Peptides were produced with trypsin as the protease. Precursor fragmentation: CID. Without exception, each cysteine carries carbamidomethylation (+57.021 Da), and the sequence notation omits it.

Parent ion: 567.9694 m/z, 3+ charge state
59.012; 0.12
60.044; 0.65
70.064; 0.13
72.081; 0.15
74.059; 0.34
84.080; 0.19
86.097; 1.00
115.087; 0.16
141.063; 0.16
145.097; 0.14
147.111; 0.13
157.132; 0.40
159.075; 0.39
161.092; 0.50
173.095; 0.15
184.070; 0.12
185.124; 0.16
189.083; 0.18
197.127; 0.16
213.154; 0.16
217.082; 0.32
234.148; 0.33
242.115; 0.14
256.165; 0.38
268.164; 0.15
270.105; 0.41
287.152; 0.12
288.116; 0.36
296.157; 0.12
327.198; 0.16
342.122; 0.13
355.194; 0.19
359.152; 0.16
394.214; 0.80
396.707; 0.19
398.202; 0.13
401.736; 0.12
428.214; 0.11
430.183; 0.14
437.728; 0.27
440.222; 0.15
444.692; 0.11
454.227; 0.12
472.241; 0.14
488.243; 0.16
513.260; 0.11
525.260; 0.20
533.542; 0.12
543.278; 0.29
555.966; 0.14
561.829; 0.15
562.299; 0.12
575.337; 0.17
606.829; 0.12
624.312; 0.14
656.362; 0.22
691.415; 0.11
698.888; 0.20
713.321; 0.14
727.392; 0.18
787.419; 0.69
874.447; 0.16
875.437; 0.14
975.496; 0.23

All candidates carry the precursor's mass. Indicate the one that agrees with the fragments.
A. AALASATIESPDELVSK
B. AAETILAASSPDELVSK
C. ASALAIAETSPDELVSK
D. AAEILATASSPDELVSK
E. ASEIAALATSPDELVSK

ASEIAALATSPDELVSK (E). b and y ions matched in the spectrum: 10 for A, 8 for B, 11 for C, 8 for D and 15 for E.

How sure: very strong, 99%
Ion assignments: immonium L/I = 86.097 | y7²⁺ = 394.214 | y7 = 787.419 | immonium S = 60.044 | b3-H2O = 270.105 | b2 = 159.075 | internal IAA = 256.165 | b3 = 288.116 | y1²⁺ = 74.059 | y2 = 234.148 | internal SE = 217.082 | b6 = 543.278 | y8²⁺ = 437.728 | y9 = 975.496 | b7 = 656.362 | y14-H2O²⁺ = 698.888 | b6-H2O = 525.260 | immonium K-NH3 = 84.080 | b8 = 727.392 | y5 = 575.337 | b2-H2O = 141.063 | y8 = 874.447 | immonium V = 72.081 | b5 = 472.241 | immonium P = 70.064 | y1 = 147.111 | b5-H2O = 454.227 | p-NH3³⁺ = 562.299 | y12-H2O²⁺ = 606.829